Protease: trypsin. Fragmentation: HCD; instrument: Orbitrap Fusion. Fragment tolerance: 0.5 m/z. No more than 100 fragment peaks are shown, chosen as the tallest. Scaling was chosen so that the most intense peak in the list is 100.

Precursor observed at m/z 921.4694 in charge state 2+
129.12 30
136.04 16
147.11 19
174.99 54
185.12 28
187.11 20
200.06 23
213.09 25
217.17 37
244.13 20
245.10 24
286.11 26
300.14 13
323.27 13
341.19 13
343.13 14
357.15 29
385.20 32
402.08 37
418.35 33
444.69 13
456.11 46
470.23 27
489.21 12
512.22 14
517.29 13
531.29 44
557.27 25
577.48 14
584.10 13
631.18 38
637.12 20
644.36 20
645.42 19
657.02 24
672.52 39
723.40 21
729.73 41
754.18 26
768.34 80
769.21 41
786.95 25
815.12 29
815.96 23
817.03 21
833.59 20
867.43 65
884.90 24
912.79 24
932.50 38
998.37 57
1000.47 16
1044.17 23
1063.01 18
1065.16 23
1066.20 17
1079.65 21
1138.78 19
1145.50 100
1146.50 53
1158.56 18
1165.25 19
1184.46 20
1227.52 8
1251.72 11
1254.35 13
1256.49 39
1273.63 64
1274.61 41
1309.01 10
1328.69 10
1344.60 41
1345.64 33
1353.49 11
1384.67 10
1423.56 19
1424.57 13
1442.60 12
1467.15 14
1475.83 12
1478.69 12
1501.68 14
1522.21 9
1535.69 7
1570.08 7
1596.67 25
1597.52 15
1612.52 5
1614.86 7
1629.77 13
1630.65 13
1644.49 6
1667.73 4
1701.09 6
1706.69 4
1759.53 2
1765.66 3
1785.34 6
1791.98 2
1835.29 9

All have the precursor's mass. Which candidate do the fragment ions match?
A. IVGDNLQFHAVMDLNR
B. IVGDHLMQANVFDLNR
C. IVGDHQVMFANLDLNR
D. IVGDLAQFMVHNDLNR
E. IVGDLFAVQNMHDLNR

Which one? D, IVGDLAQFMVHNDLNR. Count of matched b and y ions: 11 for A, 11 for B, 10 for C, 19 for D and 13 for E.

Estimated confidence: confident, 99%
Peak labels: 174.99 is y1 | 185.12 is a2 | 213.09 is b2 | 357.15 is a4 | 385.20 is b4 | 402.08 is y3 | 470.23 is a5 | 517.29 is y4 | 631.18 is y5 | 729.73 is y12^2+ | 768.34 is y6 | 769.21 is y6 isotope | 786.95 is y13^2+ | 867.43 is y7 | 998.37 is y8 | 1145.50 is y9 | 1146.50 is y9 isotope | 1273.63 is y10 | 1274.61 is y10 isotope | 1344.60 is y11 | 1345.64 is y11 isotope | 1423.56 is b13-NH3 | 1424.57 is b13-NH3 isotope | 1535.69 is b14-H2O | 1612.52 is y14-NH3 | 1629.77 is y14 | 1630.65 is y14 isotope | 1667.73 is b15